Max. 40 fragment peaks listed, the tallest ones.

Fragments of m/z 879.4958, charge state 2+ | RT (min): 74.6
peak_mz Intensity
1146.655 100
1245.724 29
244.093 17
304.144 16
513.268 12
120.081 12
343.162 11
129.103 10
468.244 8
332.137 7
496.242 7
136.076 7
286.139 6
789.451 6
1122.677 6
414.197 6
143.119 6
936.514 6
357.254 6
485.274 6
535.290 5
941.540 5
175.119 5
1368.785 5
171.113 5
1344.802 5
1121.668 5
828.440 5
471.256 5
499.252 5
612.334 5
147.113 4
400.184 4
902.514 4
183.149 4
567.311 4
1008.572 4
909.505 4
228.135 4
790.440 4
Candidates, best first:
  GIDQVVPLFVTTALER, 0.99
Mods: none; Formula: C80H132N20O24; Share of listed intensity explained: 67%; Bonds covered: 8 of 15; Organism: Danio rerio; Measured neutral mass: 1756.977 Da; Order not fixed by the main ion series: G1-I2, P7-L8, V10-E15
Fragment ions: 175.119 (y1), 789.451 (y7), 936.514 (y8), 1146.655 (y10), 1245.724 (y11), 1344.802 (y12), 171.113 (b2), 286.139 (b3), 414.197 (b4), 513.268 (b5), 612.334 (b6), 471.256 (y4-NH3), 496.242 (b5-NH3), 143.119 (a2), 485.274 (a5), 228.135 (int. QV), 244.093 (int. DQ), 343.162 (int. DQV), 120.081 (immonium F)

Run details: Sample: Danio rerio. Sample details: material: gastrointestinal tract. Enzyme used for proteolysis: trypsin. Acquisition details: instrument Q Exactive HF, fragmentation HCD.